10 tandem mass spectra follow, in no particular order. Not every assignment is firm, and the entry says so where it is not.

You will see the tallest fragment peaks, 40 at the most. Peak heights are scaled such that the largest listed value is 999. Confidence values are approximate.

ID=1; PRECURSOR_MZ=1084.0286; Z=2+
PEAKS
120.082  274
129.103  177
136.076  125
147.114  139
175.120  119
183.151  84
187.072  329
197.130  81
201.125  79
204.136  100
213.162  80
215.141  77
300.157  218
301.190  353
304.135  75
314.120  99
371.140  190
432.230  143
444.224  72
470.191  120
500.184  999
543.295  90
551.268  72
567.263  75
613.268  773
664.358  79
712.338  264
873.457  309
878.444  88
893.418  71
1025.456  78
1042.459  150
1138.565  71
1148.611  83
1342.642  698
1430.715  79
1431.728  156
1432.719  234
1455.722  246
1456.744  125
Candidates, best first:
1. C[Pyro-carbamidomethyl]GLGELVLPENEPGSSIMPGK, 0.70
Measured neutral mass: 2166.043 Da
Labelled peaks: 129.103 = y1-H2O, 147.114 = y1, 187.072 = internal GE, 201.125 = internal SI, 204.136 = y2, 213.162 = internal LV, 300.157 = internal LGE, 301.190 = y3, 314.120 = b3, 371.140 = b4, 432.230 = y4, 470.191 = internal PENE, 500.184 = b5, 613.268 = b6, 712.338 = b7, 873.457 = y9, 1342.642 = y13, 1455.722 = y14

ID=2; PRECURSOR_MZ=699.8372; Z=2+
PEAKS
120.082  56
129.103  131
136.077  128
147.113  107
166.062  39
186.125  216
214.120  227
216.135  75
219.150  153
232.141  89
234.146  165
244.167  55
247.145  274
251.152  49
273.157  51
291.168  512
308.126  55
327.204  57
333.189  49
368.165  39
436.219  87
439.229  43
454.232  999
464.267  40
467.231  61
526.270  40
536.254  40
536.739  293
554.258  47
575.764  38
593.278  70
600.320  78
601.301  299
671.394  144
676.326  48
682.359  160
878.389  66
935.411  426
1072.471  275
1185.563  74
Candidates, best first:
1. NVIHGSDS[Formyl]VESAR, 0.80
Measured neutral mass: 1397.660 Da
Labelled peaks: 186.125 = a2, 214.120 = b2, 327.204 = b3, 333.189 = y3, 464.267 = b4, 536.739 = y10²⁺, 593.278 = y11²⁺, 676.326 = y6, 878.389 = y8, 935.411 = y9, 1072.471 = y10, 1185.563 = y11

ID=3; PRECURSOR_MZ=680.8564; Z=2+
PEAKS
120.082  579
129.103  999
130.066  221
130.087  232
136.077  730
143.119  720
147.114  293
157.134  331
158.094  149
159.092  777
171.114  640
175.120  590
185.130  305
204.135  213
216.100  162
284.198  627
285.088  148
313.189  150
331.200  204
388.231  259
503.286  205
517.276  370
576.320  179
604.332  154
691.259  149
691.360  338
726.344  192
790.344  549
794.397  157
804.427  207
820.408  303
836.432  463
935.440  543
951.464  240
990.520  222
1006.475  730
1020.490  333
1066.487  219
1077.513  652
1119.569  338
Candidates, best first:
1. GILAADESTGT[Formyl]IGK, 0.85
Precursor error: +7.4 ppm | Measured neutral mass: 1359.698 Da
Labelled peaks: 129.103 = y1-H2O, 130.087 = y1-NH3, 143.119 = a2, 147.114 = y1, 171.114 = b2, 204.135 = y2, 284.198 = b3, 503.286 = y5, 604.332 = y6, 691.360 = y7, 820.408 = y8, 935.440 = y9, 1006.475 = y10, 1077.513 = y11

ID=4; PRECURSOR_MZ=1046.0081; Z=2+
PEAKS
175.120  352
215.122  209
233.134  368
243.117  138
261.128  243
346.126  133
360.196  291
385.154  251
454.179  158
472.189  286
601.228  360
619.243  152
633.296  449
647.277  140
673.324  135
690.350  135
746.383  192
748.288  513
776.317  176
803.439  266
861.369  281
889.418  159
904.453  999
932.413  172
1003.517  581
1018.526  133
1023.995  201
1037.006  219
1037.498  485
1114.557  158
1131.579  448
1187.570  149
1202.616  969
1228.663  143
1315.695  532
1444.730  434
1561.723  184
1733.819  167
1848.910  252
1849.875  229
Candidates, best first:
1. M[Oxidation]ISTSE[Dehydrated]EIAQVGTISANGER, 0.25
2. M[Oxidation]IS[Dehydrated]TSEEIAQVGTISANGER, 0.20
3. M[Oxidation]ISTS[Dehydrated]EEIAQVGTISANGER, 0.20
4. M[Oxidation]IST[Dehydrated]SEEIAQVGTISANGER, 0.20
Localization is not certain.
Measured neutral mass: 2090.002 Da
Labelled peaks for the first candidate: 175.120 = y1, 233.134 = a2, 243.117 = b2-H2O, 261.128 = b2, 633.296 = y6, 647.277 = b6, 746.383 = y7, 776.317 = b7, 904.453 = y9, 1003.517 = y10, 1037.006 = p-H2O²⁺, 1037.498 = p-NH3²⁺, 1114.557 = y11-NH3, 1131.579 = y11, 1187.570 = b11, 1202.616 = y12, 1315.695 = y13, 1444.730 = y14

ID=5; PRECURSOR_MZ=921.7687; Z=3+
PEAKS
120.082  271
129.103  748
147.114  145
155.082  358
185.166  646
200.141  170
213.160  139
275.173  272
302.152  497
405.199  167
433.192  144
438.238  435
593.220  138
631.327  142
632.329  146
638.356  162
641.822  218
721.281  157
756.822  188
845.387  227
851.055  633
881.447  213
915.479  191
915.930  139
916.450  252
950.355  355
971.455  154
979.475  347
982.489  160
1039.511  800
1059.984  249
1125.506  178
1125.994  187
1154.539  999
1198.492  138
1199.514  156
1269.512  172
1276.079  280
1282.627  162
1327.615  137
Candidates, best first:
1. VIPGFMC[Carbamidomethyl]QGGDFTAKN[Deamidated]GTGGESIYGAK, 0.99
Precursor error: +5.9 ppm | Measured neutral mass: 2762.284 Da
Labelled peaks: 120.082 = imm F, 129.103 = y1-H2O, 147.114 = y1, 155.082 = internal PG, 185.166 = a2, 200.141 = y2-H2O, 213.160 = b2, 275.173 = y3, 302.152 = internal PGF, 433.192 = internal PGFM, 438.238 = y4, 638.356 = y6, 641.822 = y13²⁺, 721.281 = internal PGFMC[Carbamidomethyl]Q, 851.055 = y25³⁺, 881.447 = y9, 915.930 = y19²⁺, 971.455 = y20-NH3²⁺, 982.489 = y10, 1039.511 = y11, 1059.984 = y21²⁺, 1125.506 = y22²⁺, 1154.539 = y12, 1276.079 = y25²⁺, 1282.627 = y13

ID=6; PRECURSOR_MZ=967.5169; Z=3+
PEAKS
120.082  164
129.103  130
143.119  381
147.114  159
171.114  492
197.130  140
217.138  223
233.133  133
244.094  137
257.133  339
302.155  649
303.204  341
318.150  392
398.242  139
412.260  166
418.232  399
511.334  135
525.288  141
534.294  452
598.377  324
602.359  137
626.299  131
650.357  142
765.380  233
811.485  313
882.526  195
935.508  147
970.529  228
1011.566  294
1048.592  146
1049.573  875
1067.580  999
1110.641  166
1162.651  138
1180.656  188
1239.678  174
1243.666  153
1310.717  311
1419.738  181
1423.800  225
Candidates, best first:
1. GIMLGADQPVILHM[Oxidation]LDIPPAAEALN[Deamidated]GVK, 0.85
Precursor error: +3.5 ppm | Measured neutral mass: 2899.529 Da
Labelled peaks: 129.103 = y1-H2O, 143.119 = a2, 147.114 = y1, 171.114 = b2, 197.130 = internal PV, 244.094 = internal DQ, 302.155 = b3, 303.204 = y3, 418.232 = y4, 525.288 = b6-H2O, 534.294 = y11²⁺, 602.359 = y6, 970.529 = y10, 1049.573 = y11-H2O, 1067.580 = y11, 1162.651 = y12-H2O, 1180.656 = y12, 1243.666 = y24²⁺

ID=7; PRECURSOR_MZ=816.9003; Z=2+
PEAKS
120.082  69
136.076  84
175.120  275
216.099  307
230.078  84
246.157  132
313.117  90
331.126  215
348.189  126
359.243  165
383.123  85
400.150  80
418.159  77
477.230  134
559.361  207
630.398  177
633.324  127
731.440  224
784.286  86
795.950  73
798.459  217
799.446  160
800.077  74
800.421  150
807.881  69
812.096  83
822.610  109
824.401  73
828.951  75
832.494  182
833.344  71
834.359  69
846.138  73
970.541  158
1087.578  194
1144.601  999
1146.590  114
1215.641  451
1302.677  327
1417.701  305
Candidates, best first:
1. TNDSAGD[Dehydrated]GTTTASILAR, 0.50
2. TNDSAGDGT[Dehydrated]TTASILAR, 0.35
Localization is not certain.
Measured neutral mass: 1631.786 Da
Labelled peaks for the first candidate: 175.120 = y1, 216.099 = b2, 230.078 = internal ND, 246.157 = y2, 313.117 = b3-H2O, 331.126 = b3, 359.243 = y3, 400.150 = b4-H2O, 418.159 = b4, 559.361 = y5, 630.398 = y6, 731.440 = y7, 784.286 = b9-NH3, 832.494 = y8, 1087.578 = y11, 1144.601 = y12, 1215.641 = y13, 1302.677 = y14, 1417.701 = y15

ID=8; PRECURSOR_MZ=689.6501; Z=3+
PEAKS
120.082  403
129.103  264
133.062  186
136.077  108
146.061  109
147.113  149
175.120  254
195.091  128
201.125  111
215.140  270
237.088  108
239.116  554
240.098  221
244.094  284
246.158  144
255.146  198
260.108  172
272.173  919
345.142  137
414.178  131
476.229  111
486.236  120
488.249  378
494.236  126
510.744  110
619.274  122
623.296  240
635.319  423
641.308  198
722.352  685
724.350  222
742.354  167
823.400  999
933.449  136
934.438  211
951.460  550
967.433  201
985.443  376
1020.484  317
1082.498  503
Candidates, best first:
1. HTPGTFTN[Deamidated]QMQTSFSEPR, 0.90
2. HTPGTFTNQ[Deamidated]MQTSFSEPR, 0.05
Localization is not certain.
Precursor error: +5.9 ppm | Measured neutral mass: 2065.928 Da
Labelled peaks for the first candidate: 120.082 = imm F, 175.120 = y1, 239.116 = b2, 244.094 = internal N[Deamidated]Q, 255.146 = y2-NH3, 260.108 = internal QM, 272.173 = y2, 345.142 = internal TN[Deamidated]Q, 476.229 = y8²⁺, 488.249 = y4, 494.236 = b5, 619.274 = internal PGTFTN[Deamidated], 623.296 = b6-H2O, 635.319 = y5, 641.308 = b6, 722.352 = y6, 724.350 = b7-H2O, 742.354 = b7, 823.400 = y7, 933.449 = y8-H2O, 934.438 = y8-NH3, 951.460 = y8, 967.433 = b9-H2O, 985.443 = b9, 1082.498 = y9

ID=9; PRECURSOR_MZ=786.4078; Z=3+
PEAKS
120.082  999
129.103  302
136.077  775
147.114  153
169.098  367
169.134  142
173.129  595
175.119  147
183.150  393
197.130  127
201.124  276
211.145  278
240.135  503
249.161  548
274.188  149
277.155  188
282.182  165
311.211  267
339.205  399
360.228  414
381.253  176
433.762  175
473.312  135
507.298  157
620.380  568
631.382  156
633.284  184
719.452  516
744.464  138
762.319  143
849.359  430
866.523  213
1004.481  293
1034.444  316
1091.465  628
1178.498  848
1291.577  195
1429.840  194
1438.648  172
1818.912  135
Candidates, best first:
1. TVPAAVPAIVFLSGGQSEEEAT[Formyl]R, 0.85
Precursor error: +4.5 ppm | Measured neutral mass: 2356.202 Da
Labelled peaks: 120.082 = imm F, 173.129 = a2, 175.119 = y1, 201.124 = b2, 240.135 = internal PAA, 282.182 = internal PAI, 339.205 = internal VPAA, 360.228 = internal IVF, 381.253 = internal VPAI, 473.312 = internal IVFL, 633.284 = y5, 762.319 = y6, 849.359 = y7, 1034.444 = y9, 1091.465 = y10, 1178.498 = y11, 1291.577 = y12, 1438.648 = y13, 1818.912 = y17

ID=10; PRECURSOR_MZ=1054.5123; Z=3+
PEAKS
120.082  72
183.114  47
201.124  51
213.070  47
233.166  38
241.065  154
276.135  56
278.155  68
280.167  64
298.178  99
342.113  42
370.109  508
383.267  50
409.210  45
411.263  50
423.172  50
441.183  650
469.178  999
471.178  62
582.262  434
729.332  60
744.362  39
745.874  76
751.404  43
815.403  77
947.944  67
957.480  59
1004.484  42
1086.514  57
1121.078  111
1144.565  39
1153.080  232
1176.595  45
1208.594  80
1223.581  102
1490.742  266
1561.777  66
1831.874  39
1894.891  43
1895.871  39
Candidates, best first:
1. C[Pyro-carbamidomethyl]PEVLFQPSLIGM[Oxidation]EAPGIHETTYNSIMK, 0.75
Measured neutral mass: 3160.515 Da
Labelled peaks: 120.082 = imm F, 183.114 = internal SL-H2O, 201.124 = internal SL, 213.070 = a2, 241.065 = b2, 276.135 = internal FQ, 278.155 = y2, 280.167 = internal PSL-H2O, 298.178 = internal PSL, 342.113 = a3, 370.109 = b3, 411.263 = internal PSLI, 441.183 = a4, 469.178 = b4, 582.262 = b5, 729.332 = b6, 745.874 = y13²⁺, 947.944 = y17²⁺, 957.480 = y8, 1004.484 = y18²⁺, 1086.514 = y9, 1121.078 = y21-CH4SO²⁺, 1144.565 = y21-NH3²⁺, 1153.080 = y21²⁺, 1208.594 = y22-NH3²⁺, 1223.581 = y10, 1490.742 = y13, 1561.777 = y14, 1894.891 = y17

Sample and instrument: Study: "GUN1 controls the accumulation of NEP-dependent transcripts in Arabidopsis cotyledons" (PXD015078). Species: Arabidopsis thaliana. Digestion was done with trypsin. Instrument of acquisition: Q Exactive.